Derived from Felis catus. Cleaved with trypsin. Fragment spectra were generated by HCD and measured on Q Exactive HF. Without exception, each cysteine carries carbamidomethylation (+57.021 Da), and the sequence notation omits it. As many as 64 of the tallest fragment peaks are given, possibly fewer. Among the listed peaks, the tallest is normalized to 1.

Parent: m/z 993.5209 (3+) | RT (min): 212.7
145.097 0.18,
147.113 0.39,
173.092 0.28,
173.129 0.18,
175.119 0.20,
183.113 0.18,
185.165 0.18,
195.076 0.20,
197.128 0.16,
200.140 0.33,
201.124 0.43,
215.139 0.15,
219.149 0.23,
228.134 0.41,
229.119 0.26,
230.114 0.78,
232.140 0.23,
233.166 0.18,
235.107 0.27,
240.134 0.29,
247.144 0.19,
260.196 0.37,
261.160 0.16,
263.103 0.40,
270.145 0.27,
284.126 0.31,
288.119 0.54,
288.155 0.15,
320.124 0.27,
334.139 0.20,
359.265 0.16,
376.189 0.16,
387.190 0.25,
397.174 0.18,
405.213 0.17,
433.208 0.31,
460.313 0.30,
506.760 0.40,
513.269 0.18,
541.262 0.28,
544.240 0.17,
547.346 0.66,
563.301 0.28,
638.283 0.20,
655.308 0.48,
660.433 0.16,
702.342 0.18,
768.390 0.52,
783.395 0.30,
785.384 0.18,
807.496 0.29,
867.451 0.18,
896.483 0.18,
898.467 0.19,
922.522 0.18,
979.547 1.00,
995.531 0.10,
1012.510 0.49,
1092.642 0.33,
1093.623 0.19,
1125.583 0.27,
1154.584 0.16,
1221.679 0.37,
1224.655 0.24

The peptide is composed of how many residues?
A total of 28 residues.

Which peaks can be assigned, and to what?
147.113 is y1+ +K, 260.196 is y2+ +I, 359.265 is y3+ +V, 460.313 is y4+ +T, 547.346 is y5+ +S, 660.433 is y6+ +I, 807.496 is y7+ +F, 922.522 is y8+ +D, 979.547 is y9+ +G, 1092.642 is y10+ +L, 1221.679 is y11+ +E, 230.114 is b2+ +TQ, 228.134 is b4++ +KP, 785.384 is b8+, 898.467 is b9+ +I, 1012.510 is b10+ +N, 506.760 is b10++, 1125.583 is b11+ +I, 563.301 is b11++, 1224.655 is b12+ +V, 783.395 is y14-NH3++, 145.097 is internal TA-CO, 173.092 is internal TA, 173.129 is internal VT-CO, 183.113 is internal VT-H2O, 201.124 is internal VT, 219.149 is internal FV-CO, 229.119 is internal VE, 233.166 is internal FI-CO, 235.107 is internal DF-CO, 247.144 is internal FV, 261.160 is internal FI, 263.103 is internal DF, 270.145 is internal STV-H2O, 284.126 is internal PGE, 288.119 is internal TAD, 288.155 is internal STV, 320.124 is internal GDF, 334.139 is internal ADF, 376.189 is internal FVE, 387.190 is internal ESGI, 433.208 is internal ADFV, 541.262 is internal PGESGI

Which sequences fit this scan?
TQKPGESGINIVTADFVELGDFISTVIK [99%]

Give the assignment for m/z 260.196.
m/z 260.196 corresponds to y2+, i.e. the last 2 residues (IK), charge 1+.

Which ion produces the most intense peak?
The identity of the m/z 979.547 peak is y9+: the last 9 residues (GDFISTVIK), charge 1+.

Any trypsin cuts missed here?
No site was missed.